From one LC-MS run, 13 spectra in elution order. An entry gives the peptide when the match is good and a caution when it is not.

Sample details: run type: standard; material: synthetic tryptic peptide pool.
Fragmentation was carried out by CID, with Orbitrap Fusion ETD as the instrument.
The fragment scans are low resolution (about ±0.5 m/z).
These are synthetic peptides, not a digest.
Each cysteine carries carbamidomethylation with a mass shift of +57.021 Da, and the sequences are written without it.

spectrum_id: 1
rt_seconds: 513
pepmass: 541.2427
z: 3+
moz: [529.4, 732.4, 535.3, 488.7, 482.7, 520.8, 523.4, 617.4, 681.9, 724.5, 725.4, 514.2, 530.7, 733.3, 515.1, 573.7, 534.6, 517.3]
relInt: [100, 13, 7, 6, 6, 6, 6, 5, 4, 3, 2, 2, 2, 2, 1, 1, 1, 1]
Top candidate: GTTESTEHM(ox)GQNVSK (probable)
Monoisotopic mass: 1620.7050 Da; Precursor mass error: +0.8 ppm
Labelled peaks: 732.4 is y13^2+; 523.4 is y9^2+; 617.4 is y11^2+; 681.9 is y12^2+

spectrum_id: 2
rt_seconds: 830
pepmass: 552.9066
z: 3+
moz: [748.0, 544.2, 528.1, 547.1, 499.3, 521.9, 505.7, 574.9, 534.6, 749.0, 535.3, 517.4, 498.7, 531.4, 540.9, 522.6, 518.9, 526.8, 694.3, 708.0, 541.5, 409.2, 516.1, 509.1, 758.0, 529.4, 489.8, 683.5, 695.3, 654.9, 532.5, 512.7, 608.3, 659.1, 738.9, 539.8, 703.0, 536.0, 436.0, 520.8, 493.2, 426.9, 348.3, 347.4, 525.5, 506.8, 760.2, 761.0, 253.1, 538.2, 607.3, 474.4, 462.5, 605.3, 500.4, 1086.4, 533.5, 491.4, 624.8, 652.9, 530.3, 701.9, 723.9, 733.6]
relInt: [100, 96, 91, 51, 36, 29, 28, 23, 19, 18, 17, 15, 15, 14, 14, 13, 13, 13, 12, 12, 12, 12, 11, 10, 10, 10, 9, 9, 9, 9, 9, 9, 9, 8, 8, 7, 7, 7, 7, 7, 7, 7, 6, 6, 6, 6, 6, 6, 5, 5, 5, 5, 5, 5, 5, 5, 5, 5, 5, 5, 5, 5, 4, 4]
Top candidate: HDGVPVKHYDCGESG (secure)
Monoisotopic mass: 1655.6998 Da; Precursor mass error: -1.1 ppm
Labelled peaks: 748.0 is b13^2+; 528.1 is b14^3+; 547.1 is precursor-H2O^3+; 499.3 is b13^3+; 574.9 is b10^2+; 517.4 is b9^2+; 526.8 is y9^2+; 409.2 is b4; 509.1 is y5; 683.5 is b12^2+; 654.9 is b11^2+; 703.0 is y13^2+; 760.2 is y14^2+; 253.1 is b2; 462.5 is y8^2+; 605.3 is b6; 624.8 is y11^2+

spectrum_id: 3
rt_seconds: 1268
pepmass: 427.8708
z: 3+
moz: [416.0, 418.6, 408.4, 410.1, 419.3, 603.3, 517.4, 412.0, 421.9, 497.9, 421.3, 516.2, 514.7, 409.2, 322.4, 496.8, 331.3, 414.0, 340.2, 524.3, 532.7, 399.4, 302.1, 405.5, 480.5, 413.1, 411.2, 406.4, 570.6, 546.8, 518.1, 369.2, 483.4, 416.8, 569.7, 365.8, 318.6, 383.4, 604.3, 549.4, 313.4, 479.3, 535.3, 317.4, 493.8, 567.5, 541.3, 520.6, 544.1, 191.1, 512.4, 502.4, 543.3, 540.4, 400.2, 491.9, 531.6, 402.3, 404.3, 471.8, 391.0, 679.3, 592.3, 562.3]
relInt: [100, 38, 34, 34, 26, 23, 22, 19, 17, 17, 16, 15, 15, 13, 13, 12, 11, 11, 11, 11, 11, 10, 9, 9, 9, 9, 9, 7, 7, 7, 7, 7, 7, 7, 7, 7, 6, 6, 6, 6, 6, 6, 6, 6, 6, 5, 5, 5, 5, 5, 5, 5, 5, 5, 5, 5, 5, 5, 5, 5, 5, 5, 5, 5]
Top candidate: SFRNSSSFNVH (probable)
Monoisotopic mass: 1280.5898 Da; Precursor mass error: +0.6 ppm
Labelled peaks: 603.3 is y5; 421.9 is precursor-H2O^3+; 516.2 is y4; 514.7 is b9^2+; 331.3 is b6-H2O^2+; 340.2 is b6^2+; 524.3 is y9^2+; 302.1 is y5^2+; 369.2 is y3; 604.3 is y5 isotope; 679.3 is b6; 592.3 is b5

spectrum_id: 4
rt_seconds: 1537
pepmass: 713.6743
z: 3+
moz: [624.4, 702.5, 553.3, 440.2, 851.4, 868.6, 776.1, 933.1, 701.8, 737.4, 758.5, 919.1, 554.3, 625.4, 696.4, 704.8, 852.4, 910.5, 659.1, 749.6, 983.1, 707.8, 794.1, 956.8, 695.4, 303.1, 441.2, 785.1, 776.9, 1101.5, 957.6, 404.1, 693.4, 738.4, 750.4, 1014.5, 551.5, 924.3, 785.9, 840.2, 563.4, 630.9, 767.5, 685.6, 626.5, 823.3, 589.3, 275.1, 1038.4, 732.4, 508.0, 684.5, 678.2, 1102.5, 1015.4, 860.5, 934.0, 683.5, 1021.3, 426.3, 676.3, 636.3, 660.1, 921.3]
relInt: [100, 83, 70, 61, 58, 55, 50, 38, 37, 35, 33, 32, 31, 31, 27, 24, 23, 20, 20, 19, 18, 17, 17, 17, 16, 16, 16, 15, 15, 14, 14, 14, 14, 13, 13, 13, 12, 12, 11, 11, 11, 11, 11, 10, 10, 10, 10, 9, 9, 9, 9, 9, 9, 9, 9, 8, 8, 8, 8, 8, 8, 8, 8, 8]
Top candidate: NECGKSFSQSYNLAIHQR (secure)
Monoisotopic mass: 2137.9963 Da; Precursor mass error: +2.2 ppm
Labelled peaks: 624.4 is y5; 553.3 is y4; 440.2 is y3; 851.4 is y7; 868.6 is y15^2+; 776.1 is y13^2+; 701.8 is b12^2+; 737.4 is y6; 758.5 is b13^2+; 919.1 is b16^2+; 554.3 is y4 isotope; 625.4 is y5 isotope; 852.4 is y7 isotope; 659.1 is y11^2+; 983.1 is b17^2+; 707.8 is precursor-H2O^3+; 794.1 is b14^2+; 303.1 is y2; 441.2 is y3 isotope; 1101.5 is y9; 404.1 is b3; 738.4 is y6 isotope; 1014.5 is y8; 551.5 is y9^2+; 840.2 is y14^2+; 563.4 is b10^2+; 823.3 is b7; 589.3 is b5; 1038.4 is b9; 732.4 is y12^2+; 508.0 is y8^2+; 1102.5 is y9 isotope; 1015.4 is y8 isotope; 426.3 is y7^2+; 676.3 is b6

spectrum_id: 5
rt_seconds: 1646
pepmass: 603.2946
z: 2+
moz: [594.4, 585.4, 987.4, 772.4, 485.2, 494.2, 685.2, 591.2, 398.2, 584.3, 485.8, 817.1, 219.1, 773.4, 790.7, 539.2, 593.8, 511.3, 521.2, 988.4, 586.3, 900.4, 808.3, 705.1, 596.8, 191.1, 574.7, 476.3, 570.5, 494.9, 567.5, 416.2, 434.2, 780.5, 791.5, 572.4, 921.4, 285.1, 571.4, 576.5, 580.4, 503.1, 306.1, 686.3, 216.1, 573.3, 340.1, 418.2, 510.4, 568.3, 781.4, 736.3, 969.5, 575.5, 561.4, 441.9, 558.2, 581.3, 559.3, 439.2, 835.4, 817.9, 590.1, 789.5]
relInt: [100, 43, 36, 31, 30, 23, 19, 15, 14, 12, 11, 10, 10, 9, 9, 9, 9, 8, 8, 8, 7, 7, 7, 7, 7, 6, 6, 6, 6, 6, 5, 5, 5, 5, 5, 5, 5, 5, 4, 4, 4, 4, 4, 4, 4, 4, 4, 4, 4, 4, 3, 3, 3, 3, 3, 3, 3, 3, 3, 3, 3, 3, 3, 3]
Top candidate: AFSQSSSLIEH (secure)
Monoisotopic mass: 1204.5724 Da; Precursor mass error: +1.8 ppm
Labelled peaks: 594.4 is precursor-H2O^2+; 987.4 is y9; 772.4 is y7; 485.2 is y9-H2O^2+; 494.2 is y9^2+ or y4-NH3; 685.2 is y6; 591.2 is b6-NH3; 398.2 is y3; 219.1 is b2; 773.4 is y7 isotope; 511.3 is y4; 521.2 is b5; 988.4 is y9 isotope; 900.4 is y8; 808.3 is b8; 191.1 is a2; 416.2 is b4-H2O; 434.2 is b4; 921.4 is b9; 285.1 is y2; 306.1 is b3; 686.3 is y6 isotope; 969.5 is y9-H2O

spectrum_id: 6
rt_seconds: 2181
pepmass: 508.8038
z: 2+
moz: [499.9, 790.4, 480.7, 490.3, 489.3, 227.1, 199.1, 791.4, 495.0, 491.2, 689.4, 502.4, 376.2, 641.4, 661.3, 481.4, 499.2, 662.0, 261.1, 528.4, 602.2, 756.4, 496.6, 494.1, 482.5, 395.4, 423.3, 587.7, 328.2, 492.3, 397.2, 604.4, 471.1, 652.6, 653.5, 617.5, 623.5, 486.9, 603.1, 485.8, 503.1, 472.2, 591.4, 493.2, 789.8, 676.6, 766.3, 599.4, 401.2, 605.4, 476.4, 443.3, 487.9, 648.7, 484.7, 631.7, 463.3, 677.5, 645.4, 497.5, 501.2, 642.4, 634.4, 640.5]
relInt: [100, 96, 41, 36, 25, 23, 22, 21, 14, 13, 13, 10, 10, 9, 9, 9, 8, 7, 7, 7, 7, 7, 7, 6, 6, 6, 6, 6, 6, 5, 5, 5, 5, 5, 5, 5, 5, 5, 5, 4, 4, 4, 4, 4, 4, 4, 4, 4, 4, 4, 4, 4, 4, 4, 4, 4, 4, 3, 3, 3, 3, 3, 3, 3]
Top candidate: LITSILDNK (secure)
Monoisotopic mass: 1015.5914 Da; Precursor mass error: +1.7 ppm
Labelled peaks: 499.9 is precursor-H2O^2+; 790.4 is y7; 489.3 is y4; 227.1 is b2; 199.1 is a2; 791.4 is y7 isotope; 689.4 is y6; 376.2 is y3; 641.4 is b6; 261.1 is y2; 528.4 is b5; 756.4 is b7; 328.2 is b3; 397.2 is b4-H2O; 623.5 is b6-H2O; 642.4 is b6 isotope

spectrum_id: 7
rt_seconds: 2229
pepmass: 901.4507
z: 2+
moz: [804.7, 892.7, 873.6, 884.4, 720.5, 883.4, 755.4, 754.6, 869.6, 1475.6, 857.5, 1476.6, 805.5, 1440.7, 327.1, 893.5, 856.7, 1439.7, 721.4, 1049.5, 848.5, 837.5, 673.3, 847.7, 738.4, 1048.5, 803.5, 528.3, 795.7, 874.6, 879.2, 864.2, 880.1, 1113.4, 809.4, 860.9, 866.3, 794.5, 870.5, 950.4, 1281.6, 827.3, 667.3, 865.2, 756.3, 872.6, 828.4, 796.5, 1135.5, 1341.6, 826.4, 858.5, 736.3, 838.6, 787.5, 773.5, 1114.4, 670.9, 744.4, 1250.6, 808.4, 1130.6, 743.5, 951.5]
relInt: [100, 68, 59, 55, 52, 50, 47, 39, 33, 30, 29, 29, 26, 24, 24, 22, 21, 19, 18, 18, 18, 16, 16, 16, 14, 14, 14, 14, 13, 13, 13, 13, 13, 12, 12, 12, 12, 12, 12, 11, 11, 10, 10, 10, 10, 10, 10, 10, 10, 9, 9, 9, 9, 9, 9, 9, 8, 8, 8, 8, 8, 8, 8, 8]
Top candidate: VQVPENSPVGSM(ox)VVSVSA (probable)
Monoisotopic mass: 1800.8928 Da; Precursor mass error: -3.3 ppm
Labelled peaks: 892.7 is precursor-H2O^2+; 754.6 is b7; 1475.6 is y15; 1476.6 is y15 isotope; 327.1 is b3; 1439.7 is b14; 1048.5 is y11; 950.4 is b9; 667.3 is b6; 1135.5 is y12; 736.3 is b7-H2O

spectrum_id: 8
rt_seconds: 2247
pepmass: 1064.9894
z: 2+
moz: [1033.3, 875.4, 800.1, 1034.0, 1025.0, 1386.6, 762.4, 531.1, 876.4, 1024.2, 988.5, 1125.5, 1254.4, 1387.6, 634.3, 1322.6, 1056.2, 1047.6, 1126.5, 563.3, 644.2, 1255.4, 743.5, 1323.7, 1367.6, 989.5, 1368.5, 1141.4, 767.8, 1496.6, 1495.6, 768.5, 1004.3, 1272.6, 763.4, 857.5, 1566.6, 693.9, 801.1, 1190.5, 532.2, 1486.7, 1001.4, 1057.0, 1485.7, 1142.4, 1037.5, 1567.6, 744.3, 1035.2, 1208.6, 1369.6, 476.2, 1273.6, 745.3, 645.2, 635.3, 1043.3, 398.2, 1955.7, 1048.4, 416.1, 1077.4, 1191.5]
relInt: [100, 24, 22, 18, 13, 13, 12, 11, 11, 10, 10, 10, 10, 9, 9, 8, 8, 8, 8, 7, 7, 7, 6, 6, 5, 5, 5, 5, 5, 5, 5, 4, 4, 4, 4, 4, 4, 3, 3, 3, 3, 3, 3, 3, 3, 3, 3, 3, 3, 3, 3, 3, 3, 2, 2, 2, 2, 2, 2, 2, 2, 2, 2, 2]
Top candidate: CN(-nh3)SADLVNM(ox)HILQASTAER (favoured)
Labelled peaks: 875.4 is y8; 800.1 is y14^2+; 1386.6 is y12; 762.4 is y7; 531.1 is b5; 876.4 is y8 isotope; 988.5 is y9; 1125.5 is y10; 1254.4 is b11; 1387.6 is y12 isotope; 634.3 is y6; 1056.2 is precursor-H2O^2+; 1126.5 is y10 isotope; 563.3 is y5; 644.2 is b6; 1255.4 is b11 isotope; 1367.6 is b12; 989.5 is y9 isotope; 1368.5 is b12 isotope; 1141.4 is b10; 1496.6 is b13 isotope; 1495.6 is b13; 1004.3 is b9; 1272.6 is y11; 763.4 is y7 isotope; 1566.6 is b14; 693.9 is y12^2+; 532.2 is b5 isotope; 1486.7 is y13 isotope; 1485.7 is y13; 1142.4 is b10 isotope; 1567.6 is b14 isotope; 476.2 is y4; 1273.6 is y11 isotope; 645.2 is b6 isotope; 635.3 is y6 isotope; 416.1 is b4

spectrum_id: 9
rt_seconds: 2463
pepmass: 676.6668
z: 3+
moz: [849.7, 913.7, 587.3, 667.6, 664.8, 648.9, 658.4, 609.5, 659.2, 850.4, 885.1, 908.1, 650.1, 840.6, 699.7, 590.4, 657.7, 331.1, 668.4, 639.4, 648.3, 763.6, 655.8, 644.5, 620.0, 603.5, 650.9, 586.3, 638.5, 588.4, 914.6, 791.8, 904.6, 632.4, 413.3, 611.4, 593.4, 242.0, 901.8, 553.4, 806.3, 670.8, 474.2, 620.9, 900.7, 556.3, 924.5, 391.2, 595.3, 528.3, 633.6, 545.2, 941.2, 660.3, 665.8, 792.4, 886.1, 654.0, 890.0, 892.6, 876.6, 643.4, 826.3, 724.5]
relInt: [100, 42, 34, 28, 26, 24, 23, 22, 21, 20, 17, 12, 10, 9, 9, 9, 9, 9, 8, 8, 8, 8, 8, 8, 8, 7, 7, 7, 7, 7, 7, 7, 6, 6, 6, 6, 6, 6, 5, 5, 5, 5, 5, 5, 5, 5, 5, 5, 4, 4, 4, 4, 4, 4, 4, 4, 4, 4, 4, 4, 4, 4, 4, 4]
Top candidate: DSGAN(deam)GQVICSLTPHVPFK (favoured); alternatively DSGANGQ(deam)VICSLTPHVPFK (outside chance)
Too few site-determining ions to place the modification firmly.
Labelled peaks (best match): 849.7 is y15^2+; 913.7 is y17^2+; 609.5 is y17^3+ or y5-H2O; 885.1 is y16^2+; 840.6 is y15-H2O^2+; 699.7 is y12^2+; 590.4 is y16^3+; 331.1 is b4; 763.6 is y13^2+; 391.2 is y3; 724.5 is y6

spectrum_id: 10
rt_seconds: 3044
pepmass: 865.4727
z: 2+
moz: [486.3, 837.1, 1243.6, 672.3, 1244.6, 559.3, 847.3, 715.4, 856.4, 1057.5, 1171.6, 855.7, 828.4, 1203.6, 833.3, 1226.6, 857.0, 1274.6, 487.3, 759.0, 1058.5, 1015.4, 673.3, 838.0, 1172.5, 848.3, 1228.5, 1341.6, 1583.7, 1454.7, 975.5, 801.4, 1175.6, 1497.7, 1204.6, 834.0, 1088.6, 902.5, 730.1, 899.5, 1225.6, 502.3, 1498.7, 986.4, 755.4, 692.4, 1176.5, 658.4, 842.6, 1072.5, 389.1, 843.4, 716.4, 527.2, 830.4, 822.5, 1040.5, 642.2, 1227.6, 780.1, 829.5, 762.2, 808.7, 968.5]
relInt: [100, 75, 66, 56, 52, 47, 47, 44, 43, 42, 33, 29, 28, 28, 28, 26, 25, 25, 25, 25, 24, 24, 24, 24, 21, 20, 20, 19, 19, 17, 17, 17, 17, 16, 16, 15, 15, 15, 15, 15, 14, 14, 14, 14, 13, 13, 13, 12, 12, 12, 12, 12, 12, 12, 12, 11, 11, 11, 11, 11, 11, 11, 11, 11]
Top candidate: ELADTQLMLGVGLIEK (secure)
Monoisotopic mass: 1728.9332 Da; Precursor mass error: -1.3 ppm
Labelled peaks: 559.3 is y5; 715.4 is y7; 856.4 is precursor-H2O^2+; 1171.6 is b11; 828.4 is y8; 1015.4 is b9; 1172.5 is b11 isotope; 1228.5 is b12; 1341.6 is b13; 1583.7 is b15; 1454.7 is b14; 902.5 is b8; 502.3 is y4; 658.4 is y6; 1072.5 is b10; 389.1 is y3; 716.4 is y7 isotope; 829.5 is y8 isotope

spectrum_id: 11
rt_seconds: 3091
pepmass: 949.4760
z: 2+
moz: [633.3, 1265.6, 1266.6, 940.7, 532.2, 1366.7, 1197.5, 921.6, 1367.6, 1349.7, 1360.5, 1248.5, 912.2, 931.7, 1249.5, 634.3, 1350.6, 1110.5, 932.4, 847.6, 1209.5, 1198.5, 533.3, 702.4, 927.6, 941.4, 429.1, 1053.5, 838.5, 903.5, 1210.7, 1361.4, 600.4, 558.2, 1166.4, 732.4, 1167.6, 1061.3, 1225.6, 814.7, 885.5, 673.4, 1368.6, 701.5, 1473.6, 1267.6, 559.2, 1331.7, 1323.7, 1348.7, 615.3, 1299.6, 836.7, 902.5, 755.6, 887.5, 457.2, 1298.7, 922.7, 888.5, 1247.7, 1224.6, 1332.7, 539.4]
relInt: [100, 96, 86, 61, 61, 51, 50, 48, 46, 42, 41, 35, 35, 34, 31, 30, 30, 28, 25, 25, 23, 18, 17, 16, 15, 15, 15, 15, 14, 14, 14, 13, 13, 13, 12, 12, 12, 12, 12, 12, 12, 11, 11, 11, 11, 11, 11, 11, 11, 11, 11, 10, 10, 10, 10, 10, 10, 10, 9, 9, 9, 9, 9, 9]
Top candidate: QNWFLGHLGLVTPTEEG (secure)
Monoisotopic mass: 1896.9370 Da; Precursor mass error: +0.2 ppm
Labelled peaks: 633.3 is y6; 1265.6 is b11; 1266.6 is b11 isotope; 940.7 is precursor-H2O^2+; 532.2 is y5; 1366.7 is b12; 1367.6 is b12 isotope; 1349.7 is b12-NH3; 634.3 is y6 isotope; 1350.6 is b12-NH3 isotope; 1209.5 is y12; 533.3 is y5 isotope; 429.1 is b3; 1053.5 is b9; 1210.7 is y12 isotope; 558.2 is b4-H2O; 1166.4 is b10; 732.4 is y7 or b13^2+; 885.5 is y16^2+; 1348.7 is b12-H2O; 902.5 is y9; 1247.7 is b11-H2O

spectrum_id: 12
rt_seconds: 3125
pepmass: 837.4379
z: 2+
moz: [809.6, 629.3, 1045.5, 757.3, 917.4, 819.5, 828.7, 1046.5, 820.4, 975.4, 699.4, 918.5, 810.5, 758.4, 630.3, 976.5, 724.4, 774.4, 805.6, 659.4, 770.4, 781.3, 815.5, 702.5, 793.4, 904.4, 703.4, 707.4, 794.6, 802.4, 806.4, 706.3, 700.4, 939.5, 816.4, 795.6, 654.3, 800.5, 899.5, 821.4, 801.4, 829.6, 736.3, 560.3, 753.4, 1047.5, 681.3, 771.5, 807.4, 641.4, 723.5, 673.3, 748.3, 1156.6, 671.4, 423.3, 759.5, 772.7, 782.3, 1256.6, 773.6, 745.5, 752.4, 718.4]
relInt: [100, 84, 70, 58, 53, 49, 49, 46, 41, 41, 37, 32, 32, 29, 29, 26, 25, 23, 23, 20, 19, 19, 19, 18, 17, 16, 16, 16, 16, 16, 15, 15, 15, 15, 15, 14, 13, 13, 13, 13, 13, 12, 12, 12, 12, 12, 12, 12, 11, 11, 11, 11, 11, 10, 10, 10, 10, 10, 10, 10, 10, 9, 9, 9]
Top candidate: LLTEEIAFQPLAEEA (probable)
Monoisotopic mass: 1672.8560 Da; Precursor mass error: +3.2 ppm
Labelled peaks: 629.3 is y6; 1045.5 is b9; 757.3 is y7; 917.4 is b8; 828.7 is precursor-H2O^2+; 1046.5 is b9 isotope; 975.4 is y9; 699.4 is b6; 918.5 is b8 isotope; 758.4 is y7 isotope; 630.3 is y6 isotope; 976.5 is y9 isotope; 770.4 is b7; 904.4 is y8; 700.4 is b6 isotope; 899.5 is b8-H2O; 681.3 is b6-H2O; 771.5 is b7 isotope; 671.4 is a6; 752.4 is b7-H2O

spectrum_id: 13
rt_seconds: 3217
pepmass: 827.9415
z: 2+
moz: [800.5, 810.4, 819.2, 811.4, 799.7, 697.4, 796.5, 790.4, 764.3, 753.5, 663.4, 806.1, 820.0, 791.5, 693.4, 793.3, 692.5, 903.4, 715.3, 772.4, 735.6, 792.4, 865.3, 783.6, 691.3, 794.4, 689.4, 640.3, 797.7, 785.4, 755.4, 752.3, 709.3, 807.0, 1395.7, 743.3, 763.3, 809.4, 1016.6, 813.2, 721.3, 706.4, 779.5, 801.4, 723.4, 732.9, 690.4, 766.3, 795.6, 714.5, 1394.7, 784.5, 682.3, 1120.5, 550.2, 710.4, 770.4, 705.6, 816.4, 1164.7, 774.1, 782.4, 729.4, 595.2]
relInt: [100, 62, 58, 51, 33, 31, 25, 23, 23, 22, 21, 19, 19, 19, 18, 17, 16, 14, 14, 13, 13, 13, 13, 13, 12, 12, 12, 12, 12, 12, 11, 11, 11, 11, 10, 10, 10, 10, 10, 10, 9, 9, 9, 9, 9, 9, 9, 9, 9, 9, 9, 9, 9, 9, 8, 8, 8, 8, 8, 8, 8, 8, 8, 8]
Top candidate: PGYSSFLITSILDNK (probable)
Monoisotopic mass: 1653.8614 Da; Precursor mass error: +4.3 ppm
Labelled peaks: 819.2 is precursor-H2O^2+; 790.4 is y7; 903.4 is y8; 772.4 is y7-H2O; 865.3 is b8; 689.4 is y6; 752.3 is b7; 1016.6 is y9; 779.5 is y14^2+; 1394.7 is b13